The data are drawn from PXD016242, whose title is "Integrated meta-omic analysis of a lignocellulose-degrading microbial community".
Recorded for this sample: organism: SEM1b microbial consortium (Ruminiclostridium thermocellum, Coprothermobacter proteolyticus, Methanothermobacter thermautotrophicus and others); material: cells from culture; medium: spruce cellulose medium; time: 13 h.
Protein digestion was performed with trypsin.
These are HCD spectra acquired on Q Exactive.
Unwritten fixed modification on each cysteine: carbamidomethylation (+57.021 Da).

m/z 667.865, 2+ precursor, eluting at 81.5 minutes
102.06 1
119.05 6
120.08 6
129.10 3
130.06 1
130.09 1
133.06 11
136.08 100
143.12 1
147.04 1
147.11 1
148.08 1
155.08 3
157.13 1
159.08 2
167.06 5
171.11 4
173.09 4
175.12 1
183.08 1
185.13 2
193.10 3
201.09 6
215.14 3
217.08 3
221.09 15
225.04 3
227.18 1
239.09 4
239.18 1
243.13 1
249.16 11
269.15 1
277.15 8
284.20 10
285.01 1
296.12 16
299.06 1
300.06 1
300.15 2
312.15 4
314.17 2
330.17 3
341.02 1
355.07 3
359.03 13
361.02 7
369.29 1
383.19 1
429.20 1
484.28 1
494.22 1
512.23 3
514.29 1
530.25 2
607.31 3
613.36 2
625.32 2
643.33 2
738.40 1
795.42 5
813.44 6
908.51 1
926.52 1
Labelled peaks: 102.06 is a1, 133.06 is y2, 136.08 is imm. Y, 143.12 is internal LG-CO, 157.13 is internal AL-CO, 171.11 is internal LG, 173.09 is a2, 183.08 is b2-H2O, 185.13 is internal AL, 193.10 is internal YG-CO, 201.09 is b2, 215.14 is internal TL, 217.08 is internal DT, 221.09 is internal YG, 227.18 is internal LL, 249.16 is internal LY-CO, 277.15 is internal LY, 284.20 is internal LLG, 296.12 is y3, 300.15 is internal ALD, 312.15 is internal LDT-H2O, 314.17 is b3, 330.17 is internal LDT, 429.20 is b4, 512.23 is b5-H2O, 530.25 is b5, 625.32 is b6-H2O, 643.33 is b6, 738.40 is b7-H2O, 795.42 is b8-H2O, 813.44 is b8, 908.51 is b9-H2O, 926.52 is b9
Leading candidate: EALDTLLGLLYGG (prob. 99%)
Elemental formula: C61H99N13O20; Monoisotopic mass: 1333.7129 Da; Bond coverage: 9 of 12; Measured neutral mass: 1333.715 Da